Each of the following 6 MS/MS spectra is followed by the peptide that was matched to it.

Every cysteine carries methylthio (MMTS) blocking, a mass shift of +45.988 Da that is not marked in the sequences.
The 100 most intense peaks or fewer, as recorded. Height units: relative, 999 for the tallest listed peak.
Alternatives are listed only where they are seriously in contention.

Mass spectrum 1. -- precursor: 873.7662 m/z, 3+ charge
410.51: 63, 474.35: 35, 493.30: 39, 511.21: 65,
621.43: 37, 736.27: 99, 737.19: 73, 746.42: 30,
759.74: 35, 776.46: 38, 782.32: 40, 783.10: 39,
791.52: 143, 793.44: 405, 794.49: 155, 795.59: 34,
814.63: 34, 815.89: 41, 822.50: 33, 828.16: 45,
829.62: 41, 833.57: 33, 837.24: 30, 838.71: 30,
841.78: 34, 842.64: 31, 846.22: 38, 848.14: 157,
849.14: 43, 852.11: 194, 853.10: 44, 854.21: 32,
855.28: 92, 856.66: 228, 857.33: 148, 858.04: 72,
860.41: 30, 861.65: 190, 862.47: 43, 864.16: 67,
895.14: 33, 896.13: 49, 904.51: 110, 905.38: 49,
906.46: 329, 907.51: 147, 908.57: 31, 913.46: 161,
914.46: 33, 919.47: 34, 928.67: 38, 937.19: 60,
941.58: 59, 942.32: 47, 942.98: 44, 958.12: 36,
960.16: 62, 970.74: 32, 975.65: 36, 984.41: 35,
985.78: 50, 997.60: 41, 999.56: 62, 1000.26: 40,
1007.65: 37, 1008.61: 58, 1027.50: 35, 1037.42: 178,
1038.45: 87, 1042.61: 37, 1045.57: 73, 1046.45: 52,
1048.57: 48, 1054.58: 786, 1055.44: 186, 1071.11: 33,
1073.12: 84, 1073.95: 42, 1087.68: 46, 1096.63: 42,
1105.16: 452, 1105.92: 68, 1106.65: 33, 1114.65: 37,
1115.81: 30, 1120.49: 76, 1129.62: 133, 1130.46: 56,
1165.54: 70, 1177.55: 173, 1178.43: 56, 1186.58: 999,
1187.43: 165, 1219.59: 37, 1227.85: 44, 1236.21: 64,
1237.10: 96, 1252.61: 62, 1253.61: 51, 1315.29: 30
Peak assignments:
| m/z | ion |
|---|---|
| 1186.58 | y21^2 |
| 1054.58 | y19^2 |
| 1105.16 | y20^2 |
| 793.44 | y7 |
| 906.46 | y8 |
| 856.66 | b15^2 |
| 1037.42 | y9 |
| 913.46 | b16^2 |
| 794.49 | y7 13C |
| 907.51 | y8 13C |
| 791.52 | b14^2 or y21^3 |
| 1129.62 | b20^2 |
| 904.51 | b16-H2O^2 |
| 736.27 | y6 |
| 1038.45 | y9 13C |
| 1073.12 | b19^2 |
| 1165.54 | y10 |
| 511.21 | b4 |
| 1252.61 | y11 |
| 1253.61 | y11 13C |
| 621.43 | y5 |
| 474.35 | y4 |
Best candidate: M[Oxidation]VYTPEEAKETASQMIGDFLITK selected as M+1
Chance of being right: 99%
PTMs: oxidation on M1
Chemical formula: C115H184N26O39S2
Source protein: Succinate--CoA ligase [ADP-forming] subunit beta, mitochondrial (BEMITA_LOCUS5325, A0A9P0A829)

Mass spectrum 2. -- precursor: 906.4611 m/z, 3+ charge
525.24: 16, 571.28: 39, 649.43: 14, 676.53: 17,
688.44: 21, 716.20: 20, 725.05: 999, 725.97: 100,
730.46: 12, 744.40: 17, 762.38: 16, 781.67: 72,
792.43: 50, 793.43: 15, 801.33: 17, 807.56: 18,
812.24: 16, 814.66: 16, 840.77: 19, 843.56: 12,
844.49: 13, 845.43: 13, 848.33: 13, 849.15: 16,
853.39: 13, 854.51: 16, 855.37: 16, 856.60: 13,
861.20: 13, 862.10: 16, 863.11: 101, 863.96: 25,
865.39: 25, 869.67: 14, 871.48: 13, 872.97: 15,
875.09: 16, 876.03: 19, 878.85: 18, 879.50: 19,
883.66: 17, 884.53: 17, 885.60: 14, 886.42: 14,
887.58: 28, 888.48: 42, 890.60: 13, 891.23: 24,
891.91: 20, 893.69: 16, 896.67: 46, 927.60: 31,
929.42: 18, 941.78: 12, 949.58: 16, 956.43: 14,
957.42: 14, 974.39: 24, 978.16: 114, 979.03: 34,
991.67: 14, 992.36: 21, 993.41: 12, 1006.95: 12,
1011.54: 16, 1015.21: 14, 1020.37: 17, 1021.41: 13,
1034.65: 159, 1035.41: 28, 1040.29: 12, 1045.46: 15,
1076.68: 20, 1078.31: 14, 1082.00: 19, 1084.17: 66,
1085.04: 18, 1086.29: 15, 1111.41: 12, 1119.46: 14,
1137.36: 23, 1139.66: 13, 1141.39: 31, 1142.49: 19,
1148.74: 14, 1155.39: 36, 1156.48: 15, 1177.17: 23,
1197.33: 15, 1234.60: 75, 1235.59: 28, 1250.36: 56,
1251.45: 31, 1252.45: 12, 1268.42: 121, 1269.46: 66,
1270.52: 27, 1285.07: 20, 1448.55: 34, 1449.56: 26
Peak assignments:
| m/z | ion |
|---|---|
| 725.05 | y13^2 |
| 1034.65 | y18^2 |
| 1268.42 | b11 |
| 978.16 | y17^2 |
| 863.11 | y15^2 or b8 |
| 1234.60 | y22^2 |
| 1269.46 | b11 13C |
| 1084.17 | y19^2 |
| 1250.36 | b11-H2O |
| 571.28 | y10^2 |
| 1155.39 | b10 |
| 1448.55 | y13 |
| 1251.45 | b11-H2O 13C |
| 927.60 | y16^2 |
| 1141.39 | y10 |
| 1449.56 | y13 13C |
| 1137.36 | b10-H2O |
| 1177.17 | y21^2 |
| 992.36 | b9 |
| 1285.07 | y23^2 |
| 1142.49 | y10 13C |
| 1156.48 | b10 13C |
| 993.41 | b9 13C |
Best candidate: FTDGEVLTEYIPPLPDQIYGGVHR selected as M+1
Chance of being right: 99%
PTMs: none
Chemical formula: C125H186N30O38
Source protein: Phosphatidylethanolamine-binding protein (BEMITA_LOCUS6507, A0A9P0F164)

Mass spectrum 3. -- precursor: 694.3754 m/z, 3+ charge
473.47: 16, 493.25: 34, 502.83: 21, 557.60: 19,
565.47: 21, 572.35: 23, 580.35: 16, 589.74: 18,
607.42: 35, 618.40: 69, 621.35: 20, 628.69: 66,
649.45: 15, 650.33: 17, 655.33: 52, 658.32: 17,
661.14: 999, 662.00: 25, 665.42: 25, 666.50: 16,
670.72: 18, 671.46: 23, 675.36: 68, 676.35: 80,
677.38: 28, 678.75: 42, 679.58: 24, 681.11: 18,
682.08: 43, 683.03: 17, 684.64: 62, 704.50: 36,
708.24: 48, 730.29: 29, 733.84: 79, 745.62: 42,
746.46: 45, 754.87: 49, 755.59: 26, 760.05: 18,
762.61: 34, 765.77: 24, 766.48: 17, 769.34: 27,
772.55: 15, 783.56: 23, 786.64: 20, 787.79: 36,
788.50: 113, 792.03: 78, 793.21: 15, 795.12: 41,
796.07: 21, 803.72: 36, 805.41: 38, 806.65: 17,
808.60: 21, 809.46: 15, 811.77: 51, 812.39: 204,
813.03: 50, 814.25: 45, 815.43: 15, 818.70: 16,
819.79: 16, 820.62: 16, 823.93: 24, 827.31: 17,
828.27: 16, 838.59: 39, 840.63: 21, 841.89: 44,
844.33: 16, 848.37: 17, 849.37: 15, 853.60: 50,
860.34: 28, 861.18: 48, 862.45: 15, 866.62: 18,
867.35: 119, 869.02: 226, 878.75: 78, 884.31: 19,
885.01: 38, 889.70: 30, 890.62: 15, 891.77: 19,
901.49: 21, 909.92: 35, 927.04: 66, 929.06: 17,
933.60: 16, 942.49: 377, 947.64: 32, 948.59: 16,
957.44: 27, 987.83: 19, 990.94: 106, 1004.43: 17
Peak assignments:
| m/z | ion |
|---|---|
| 661.14 | y16^3 |
| 942.49 | y15^2 |
| 869.02 | y14^2 |
| 812.39 | y13^2 |
| 867.35 | y7 |
| 990.94 | y16^2 |
| 704.50 | y6 |
| 572.35 | b5 |
Best candidate: VPFLDQQFTHYFLSLPK selected as M+1
Chance of being right: 99%
PTMs: none
Chemical formula: C102H146N22O25
Source protein: Asparagine synthetase [glutamine-hydrolyzing] (BEMITA_LOCUS1832, A0A9P0A2W4)

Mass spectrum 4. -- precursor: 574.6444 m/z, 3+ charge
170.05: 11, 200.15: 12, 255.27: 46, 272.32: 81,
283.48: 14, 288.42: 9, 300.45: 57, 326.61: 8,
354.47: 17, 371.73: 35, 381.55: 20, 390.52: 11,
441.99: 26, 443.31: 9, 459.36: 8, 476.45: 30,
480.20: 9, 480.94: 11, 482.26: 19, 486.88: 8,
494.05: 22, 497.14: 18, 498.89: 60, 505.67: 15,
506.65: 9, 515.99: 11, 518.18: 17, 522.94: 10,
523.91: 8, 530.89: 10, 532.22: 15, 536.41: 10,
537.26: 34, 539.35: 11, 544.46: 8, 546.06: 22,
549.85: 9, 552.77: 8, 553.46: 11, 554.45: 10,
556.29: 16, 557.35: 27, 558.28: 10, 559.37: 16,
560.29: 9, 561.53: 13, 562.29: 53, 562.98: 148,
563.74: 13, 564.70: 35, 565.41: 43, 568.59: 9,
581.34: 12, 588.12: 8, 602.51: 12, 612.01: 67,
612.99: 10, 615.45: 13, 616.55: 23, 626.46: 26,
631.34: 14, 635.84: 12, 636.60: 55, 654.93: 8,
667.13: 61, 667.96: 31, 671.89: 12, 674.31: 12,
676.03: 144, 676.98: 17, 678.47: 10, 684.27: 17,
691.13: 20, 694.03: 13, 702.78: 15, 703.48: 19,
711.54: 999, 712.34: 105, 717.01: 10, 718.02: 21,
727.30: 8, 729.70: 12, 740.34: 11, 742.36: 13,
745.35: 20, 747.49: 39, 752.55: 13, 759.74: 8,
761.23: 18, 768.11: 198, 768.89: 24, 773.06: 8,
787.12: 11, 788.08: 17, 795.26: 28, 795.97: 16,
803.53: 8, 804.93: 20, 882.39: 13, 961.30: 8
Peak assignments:
| m/z | ion |
|---|---|
| 711.54 | b6 or y13^2 |
| 768.11 | y14^2 |
| 676.03 | y12^2 |
| 272.32 | a2 |
| 612.01 | y11^2 |
| 300.45 | b2 |
| 441.99 | y8^2 |
| 546.06 | b9^2 |
| 745.35 | y7 |
Best candidate: WLAQVLQHNLQGGEK selected as M+1
Chance of being right: 98%
PTMs: none
Chemical formula: C77H121N23O22
Source protein: Farnesyl diphosphate synthase (BEMITA_LOCUS12403, A0A9P0AMQ2)

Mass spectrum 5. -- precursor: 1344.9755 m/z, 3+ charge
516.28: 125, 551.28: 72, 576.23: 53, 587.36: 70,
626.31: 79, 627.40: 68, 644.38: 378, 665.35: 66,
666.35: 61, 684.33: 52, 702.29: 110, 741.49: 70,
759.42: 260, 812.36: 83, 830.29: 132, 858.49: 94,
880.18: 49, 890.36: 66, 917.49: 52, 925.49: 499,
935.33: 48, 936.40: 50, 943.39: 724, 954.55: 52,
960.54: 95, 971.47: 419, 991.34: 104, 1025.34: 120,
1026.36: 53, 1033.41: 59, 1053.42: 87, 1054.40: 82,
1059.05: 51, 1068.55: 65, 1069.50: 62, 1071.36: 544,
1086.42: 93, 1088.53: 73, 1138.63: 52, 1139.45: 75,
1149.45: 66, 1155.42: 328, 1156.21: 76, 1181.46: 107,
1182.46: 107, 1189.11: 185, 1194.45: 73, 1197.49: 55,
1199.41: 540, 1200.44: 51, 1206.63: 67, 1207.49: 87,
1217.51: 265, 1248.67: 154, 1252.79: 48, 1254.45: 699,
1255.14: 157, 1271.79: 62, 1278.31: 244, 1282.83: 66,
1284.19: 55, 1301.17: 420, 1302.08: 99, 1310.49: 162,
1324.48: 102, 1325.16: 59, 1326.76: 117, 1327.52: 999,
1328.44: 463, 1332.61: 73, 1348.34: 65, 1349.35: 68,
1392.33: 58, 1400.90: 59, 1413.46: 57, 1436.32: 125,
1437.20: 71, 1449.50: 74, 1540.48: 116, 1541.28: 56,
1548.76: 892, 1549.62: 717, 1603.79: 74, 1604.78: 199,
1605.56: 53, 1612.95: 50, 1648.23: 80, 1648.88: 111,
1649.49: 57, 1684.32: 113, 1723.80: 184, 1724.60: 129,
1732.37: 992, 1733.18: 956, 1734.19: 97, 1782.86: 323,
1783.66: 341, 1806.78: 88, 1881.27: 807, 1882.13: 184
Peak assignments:
| m/z | ion |
|---|---|
| 1732.37 | y33^2 |
| 1548.76 | y29^2 |
| 1881.27 | y36^2 |
| 1254.45 | y36^3 |
| 1301.17 | y24^2 |
| 1155.42 | y33^3 |
| 1782.86 | y34^2 |
| 1278.31 | y37^3 |
| 1189.11 | y34^3 |
| 1723.80 | y33-NH3^2 or y33-H2O^2 |
| 1436.32 | y27^2 |
| 1025.34 | y19^2 |
| 991.34 | y10 |
| 1806.78 | y17 |
| 1648.23 | y31^2 |
| 626.31 | y12^2 |
| 1449.50 | y14 |
| 551.28 | b6-NH3 |
| 890.36 | y9 |
| 665.35 | b7 |
| 1400.90 | y26^2 |
| 576.23 | y6 |
| 917.49 | b10-H2O |
| 1612.95 | y30^2 |
| 1252.79 | y23^2 |
Best candidate: QAAPVTPAAQPQAQAPVQNIKDENNTPMETGQEGEEGGK selected as M+2
Chance of being right: 95%
PTMs: none
Chemical formula: C167H268N50O64S
Source protein: DRBM domain-containing protein (BEMITA_LOCUS1306, A0A9P0A0V4)

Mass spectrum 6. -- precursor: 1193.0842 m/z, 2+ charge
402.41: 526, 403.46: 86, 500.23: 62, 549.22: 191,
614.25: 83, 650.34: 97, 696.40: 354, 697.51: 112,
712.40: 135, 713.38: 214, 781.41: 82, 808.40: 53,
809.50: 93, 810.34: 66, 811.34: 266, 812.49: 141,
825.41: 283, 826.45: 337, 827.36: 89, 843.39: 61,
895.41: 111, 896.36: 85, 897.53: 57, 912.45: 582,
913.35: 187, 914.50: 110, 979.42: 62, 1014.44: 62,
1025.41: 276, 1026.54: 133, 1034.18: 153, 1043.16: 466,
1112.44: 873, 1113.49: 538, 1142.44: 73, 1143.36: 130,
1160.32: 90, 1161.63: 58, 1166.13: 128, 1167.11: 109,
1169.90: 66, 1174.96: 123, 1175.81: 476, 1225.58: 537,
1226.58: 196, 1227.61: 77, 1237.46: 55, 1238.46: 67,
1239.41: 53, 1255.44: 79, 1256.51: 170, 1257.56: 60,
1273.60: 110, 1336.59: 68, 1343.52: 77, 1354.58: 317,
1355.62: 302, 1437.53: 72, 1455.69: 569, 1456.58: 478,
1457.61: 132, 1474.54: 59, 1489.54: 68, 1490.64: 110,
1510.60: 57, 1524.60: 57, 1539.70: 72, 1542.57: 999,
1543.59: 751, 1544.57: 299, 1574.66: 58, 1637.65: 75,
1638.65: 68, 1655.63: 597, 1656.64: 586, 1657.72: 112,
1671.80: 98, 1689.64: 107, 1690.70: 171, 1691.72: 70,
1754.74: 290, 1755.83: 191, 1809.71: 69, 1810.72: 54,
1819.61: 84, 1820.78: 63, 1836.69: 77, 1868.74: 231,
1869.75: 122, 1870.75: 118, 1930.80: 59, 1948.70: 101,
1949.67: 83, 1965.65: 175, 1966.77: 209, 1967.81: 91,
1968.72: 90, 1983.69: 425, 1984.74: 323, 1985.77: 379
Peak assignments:
| m/z | ion |
|---|---|
| 1542.57 | y14 |
| 1112.44 | y10 |
| 1543.59 | y14 13C |
| 1655.63 | y15 |
| 1656.64 | y15 13C |
| 912.45 | y8 |
| 1455.69 | y13 |
| 1113.49 | y10 13C |
| 1225.58 | y11 |
| 402.41 | y4 |
| 1456.58 | y13 13C |
| 1983.69 | b17 |
| 696.40 | y6 |
| 1984.74 | b17 13C |
| 1354.58 | y12 |
| 1355.62 | y12 13C |
| 1754.74 | y16 |
| 825.41 | b7-H2O |
| 1025.41 | y9 |
| 811.34 | y7 |
| 1868.74 | y17 |
| 713.38 | b6-NH3 |
| 1226.58 | y11 13C |
| 549.22 | y5 |
| 1755.83 | y16 13C |
| 1256.51 | b11-NH3 |
| 812.49 | y7 13C |
| 712.40 | b6-H2O |
| 1026.54 | y9 13C |
| 1143.36 | b10-NH3 |
| 1869.75 | y17 13C |
| 697.51 | y6 13C |
| 895.41 | y8-NH3 |
| 1273.60 | b11 |
| 1689.64 | b15 |
| 1671.80 | b15-H2O |
| 1160.32 | b10 |
| 403.46 | y4 13C |
| 1819.61 | b16-NH3 |
| 614.25 | b5-NH3 |
| 1255.44 | b11-H2O |
| 1836.69 | b16 |
| 1343.52 | b12-NH3 |
| 1637.65 | y15-H2O |
| 1142.44 | b10-H2O |
| 1437.53 | y13-H2O |
| 1336.59 | y12-H2O |
| 1820.78 | b16-NH3 13C |
| 500.23 | b4-NH3 |
| 1014.44 | b9-NH3 |
| 843.39 | b7 |
| 1257.56 | b11-NH3 13C |
| 1574.66 | b14 |
| 1524.60 | y14-H2O |
Best candidate: WN[Deamidated]TNNVLSTELSLTDFFPGTK
Chance of being right: 85%
PTMs: deamidation on N2
Chemical formula: C108H161N25O36
Source protein: Voltage-dependent anion-selective channel (BEMITA_LOCUS10829, A0A9P0G139)

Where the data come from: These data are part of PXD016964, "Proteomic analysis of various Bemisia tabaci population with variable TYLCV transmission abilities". The sample was obtained from Bemisia tabaci. Sample details: material: whole adult insects; medium: cotton seedlings. For digestion, trypsin was used. The instrument used was LTQ Orbitrap Velos. Fragment tolerance: 0.5 m/z.